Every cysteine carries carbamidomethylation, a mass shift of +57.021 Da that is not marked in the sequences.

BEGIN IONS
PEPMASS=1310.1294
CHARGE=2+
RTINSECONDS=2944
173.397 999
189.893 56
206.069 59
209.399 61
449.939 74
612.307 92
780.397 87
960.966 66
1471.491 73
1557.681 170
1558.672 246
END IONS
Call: SITSLQAVYVPADDYTDPAPFTTF
Probability: 0.60
Ion assignments: 612.307 = y5 | 780.397 = y7 | 1557.681 = y14 | 1558.672 = y14 isotope

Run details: Species of origin: Ferrimicrobium acidiphilum DSM 19497. Recorded for this sample: run type: fraction series; strain: DSM 19497; material: cells; fraction: basic reverse phase fraction 11. Digestion of the proteins employed trypsin. Run on Orbitrap Fusion, fragmented with HCD.